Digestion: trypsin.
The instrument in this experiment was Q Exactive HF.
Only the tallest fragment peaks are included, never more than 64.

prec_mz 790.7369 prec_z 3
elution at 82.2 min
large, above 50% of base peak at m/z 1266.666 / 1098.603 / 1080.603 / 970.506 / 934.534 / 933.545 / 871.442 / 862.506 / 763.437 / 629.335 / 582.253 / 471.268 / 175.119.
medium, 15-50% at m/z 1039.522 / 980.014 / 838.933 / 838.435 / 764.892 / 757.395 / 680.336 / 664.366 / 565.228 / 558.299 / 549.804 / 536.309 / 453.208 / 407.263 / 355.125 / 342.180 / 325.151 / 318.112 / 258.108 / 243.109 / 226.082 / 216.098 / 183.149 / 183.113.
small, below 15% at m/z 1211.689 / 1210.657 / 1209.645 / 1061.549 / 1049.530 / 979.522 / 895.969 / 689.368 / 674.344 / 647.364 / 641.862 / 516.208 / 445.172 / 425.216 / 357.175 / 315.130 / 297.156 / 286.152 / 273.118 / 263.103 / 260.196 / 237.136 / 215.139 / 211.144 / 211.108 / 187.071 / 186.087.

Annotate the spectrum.
y1 +R (175.119); y4 +PAQ (471.268); y5 +S (558.299); y6 +A (629.335); y7 +Q (757.395); y8 +N (871.442); y9 +V (970.506); y10 +K (1098.603); y10++ (549.804); y11 +L (1211.689); y12++ +A (641.862); y14++ +DM (764.892); y15++ +F (838.435); b2 +[Gln->pyro-Glu]-QV (211.108); b3 +N (325.151); b4 +Q (453.208); b5 +E (582.253); y2-NH3 (286.152); b5-NH3 (565.228); a2 (183.113); a3 (297.156); a4 (425.216); int(NQ) (243.109); int(QE) (258.108); int(FD) (263.103); int(DMA) (318.112); int(VNQ) (342.180); y15++ M+1 (838.933)

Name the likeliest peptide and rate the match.
[Gln->pyro-Glu]-QVNQELFDMALKVNQASPAQR
How sure: 99%
Looks chimeric with: VSQGEFAVVQEFLK (2+, m/z 790.92): y2 (260.196); y3 (407.263); y4 (536.309); y5 (664.366); y6 (763.437); y7 (862.506); y8 (933.545); y9 (1080.603); y10 (1209.645); y11 (1266.666)